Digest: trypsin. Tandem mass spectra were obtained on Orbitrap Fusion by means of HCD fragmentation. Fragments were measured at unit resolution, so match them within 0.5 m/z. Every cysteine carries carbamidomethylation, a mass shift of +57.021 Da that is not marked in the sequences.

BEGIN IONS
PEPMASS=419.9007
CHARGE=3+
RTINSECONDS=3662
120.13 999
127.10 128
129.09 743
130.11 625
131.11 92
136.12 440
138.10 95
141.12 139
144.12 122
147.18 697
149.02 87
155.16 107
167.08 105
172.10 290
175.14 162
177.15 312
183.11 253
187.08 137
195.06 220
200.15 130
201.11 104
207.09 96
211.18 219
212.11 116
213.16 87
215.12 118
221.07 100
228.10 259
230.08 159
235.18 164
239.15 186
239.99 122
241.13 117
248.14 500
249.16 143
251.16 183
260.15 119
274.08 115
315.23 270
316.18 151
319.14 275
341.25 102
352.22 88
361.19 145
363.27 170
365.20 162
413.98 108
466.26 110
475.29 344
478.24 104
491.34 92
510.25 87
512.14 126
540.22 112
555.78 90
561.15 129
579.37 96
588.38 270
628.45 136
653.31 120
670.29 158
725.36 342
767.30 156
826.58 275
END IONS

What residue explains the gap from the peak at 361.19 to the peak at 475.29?
For a gap of 114.10, the match is asparagine (N), with residue mass 114.04.

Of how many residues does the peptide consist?
It contains 11 residues.

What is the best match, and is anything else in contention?
INGFTHLNLTK (99%)

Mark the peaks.
ion	m/z
imm(F)	120.13
y1-H2O	129.09
y1	147.18
y2	248.14
y4	475.29
y6	725.36
y5	588.38
b2	228.10
y6++	363.27
b6	670.29
y3	361.19
a2	200.15

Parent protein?
Adenylosuccinate synthetase (AB1Y20_022630, A0AB34JHJ6), residues 379 to 389.